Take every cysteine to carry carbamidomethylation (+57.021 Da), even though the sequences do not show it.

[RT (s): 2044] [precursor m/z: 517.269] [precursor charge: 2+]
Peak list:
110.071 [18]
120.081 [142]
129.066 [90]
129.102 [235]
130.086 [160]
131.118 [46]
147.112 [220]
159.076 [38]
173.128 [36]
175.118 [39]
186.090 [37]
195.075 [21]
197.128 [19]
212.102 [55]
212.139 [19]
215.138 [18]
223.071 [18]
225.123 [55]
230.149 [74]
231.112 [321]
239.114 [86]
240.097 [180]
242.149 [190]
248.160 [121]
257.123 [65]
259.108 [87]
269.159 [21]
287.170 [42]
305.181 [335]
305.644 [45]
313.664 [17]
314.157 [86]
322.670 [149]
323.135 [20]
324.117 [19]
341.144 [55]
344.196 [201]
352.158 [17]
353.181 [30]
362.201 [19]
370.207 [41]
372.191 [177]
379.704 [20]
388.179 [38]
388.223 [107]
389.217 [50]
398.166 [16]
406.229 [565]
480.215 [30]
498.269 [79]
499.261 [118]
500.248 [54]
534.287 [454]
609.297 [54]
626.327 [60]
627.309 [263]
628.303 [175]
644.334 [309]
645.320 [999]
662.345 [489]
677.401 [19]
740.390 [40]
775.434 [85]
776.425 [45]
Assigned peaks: [(147.112, "y1"), (248.160, "y2"), (305.181, "y3"), (406.229, "y4"), (534.287, "y5"), (662.345, "y6"), (775.434, "y7"), (388.223, "y7(2+)"), (259.108, "b2"), (372.191, "b3"), (500.248, "b4"), (628.303, "b5"), (129.102, "y1-H2O"), (130.086, "y1-NH3"), (230.149, "y2-H2O"), (287.170, "y3-H2O"), (644.334, "y6-H2O"), (645.320, "y6-NH3"), (322.670, "y6-H2O(2+)"), (379.704, "y7-NH3(2+)"), (231.112, "a2"), (344.196, "a3"), (159.076, "internal TG"), (242.149, "internal IQ"), (257.123, "internal QQ"), (370.207, "internal IQQ"), (388.179, "internal QTGT"), (389.217, "internal FIQ"), (120.081, "imm(F)")]
Sequences that fit:
1) (pyro)-QFIQQTGTK	0.99
Mods: cyclisation to pyroglutamate on the N-terminus; Calculated mass: 1032.5240 Da; Backbone bonds with an ion: 7 of 8; Order taken from the database: Q1-F2

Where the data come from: The sample was taken from Homo sapiens. Fragmentation was done with HCD.